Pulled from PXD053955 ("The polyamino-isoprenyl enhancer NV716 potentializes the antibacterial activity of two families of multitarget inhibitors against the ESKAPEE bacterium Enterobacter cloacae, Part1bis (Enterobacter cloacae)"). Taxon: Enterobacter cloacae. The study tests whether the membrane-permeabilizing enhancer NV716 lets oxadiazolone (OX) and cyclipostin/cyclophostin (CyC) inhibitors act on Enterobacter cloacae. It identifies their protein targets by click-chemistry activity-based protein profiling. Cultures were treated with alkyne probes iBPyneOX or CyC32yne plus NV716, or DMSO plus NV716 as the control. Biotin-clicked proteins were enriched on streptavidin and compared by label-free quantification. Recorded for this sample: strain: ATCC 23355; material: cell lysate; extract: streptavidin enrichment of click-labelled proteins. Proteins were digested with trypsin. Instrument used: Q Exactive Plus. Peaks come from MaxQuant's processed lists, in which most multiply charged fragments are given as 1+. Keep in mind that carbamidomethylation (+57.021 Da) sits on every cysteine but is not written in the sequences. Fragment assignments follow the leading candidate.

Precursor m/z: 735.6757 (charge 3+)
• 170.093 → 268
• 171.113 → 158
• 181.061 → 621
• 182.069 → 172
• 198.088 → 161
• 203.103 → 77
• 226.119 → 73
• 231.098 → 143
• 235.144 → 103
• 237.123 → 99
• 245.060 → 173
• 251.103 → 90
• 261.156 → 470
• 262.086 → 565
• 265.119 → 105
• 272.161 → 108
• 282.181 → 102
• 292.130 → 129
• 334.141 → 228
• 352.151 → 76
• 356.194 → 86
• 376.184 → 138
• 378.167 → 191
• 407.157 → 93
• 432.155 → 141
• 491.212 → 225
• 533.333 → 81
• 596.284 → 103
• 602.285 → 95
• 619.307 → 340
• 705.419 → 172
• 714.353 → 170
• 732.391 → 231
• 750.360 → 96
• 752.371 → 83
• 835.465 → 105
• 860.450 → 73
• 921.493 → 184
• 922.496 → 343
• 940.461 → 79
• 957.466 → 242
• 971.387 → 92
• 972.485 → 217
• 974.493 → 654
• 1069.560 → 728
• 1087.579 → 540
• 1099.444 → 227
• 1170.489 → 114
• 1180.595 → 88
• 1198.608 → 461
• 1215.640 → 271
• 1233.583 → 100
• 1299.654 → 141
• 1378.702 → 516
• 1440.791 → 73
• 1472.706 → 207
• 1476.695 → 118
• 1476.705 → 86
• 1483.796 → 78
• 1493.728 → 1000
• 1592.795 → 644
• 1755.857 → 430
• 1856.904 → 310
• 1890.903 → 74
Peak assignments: 198.088 [b2-CH4SO], 237.123 [int TY-CO], 245.060 [b2-NH3], 261.156 [y2], 262.086 [b2], 265.119 [int TY], 292.130 [int YQ], 334.141 [int STY-H2O], 352.151 [int STY], 356.194 [int QIN], 376.184 [y3], 378.167 [int YVD], 407.157 [int DYQ], 432.155 [b4-H2O], 491.212 [y4], 602.285 [y5-NH3], 619.307 [y5], 732.391 [y6], 860.450 [y7], 957.466 [y8-NH3], 974.493 [y8], 1069.560 [y9-H2O], 1087.579 [y9], 1198.608 [y10-NH3], 1215.640 [y10], 1378.702 [y11], 1476.695 [y12-NH3], 1493.728 [y12], 1592.795 [y13], 1755.857 [y14], 1856.904 [y15]
Ranking:
#1 NM[Oxidation]STYVDYQINQLKDDNK [confident]
Mods: oxidation on M2; Monoisotopic mass: 2204.0056 Da; Matched intensity: 66%; Measured neutral mass: 2204.005 Da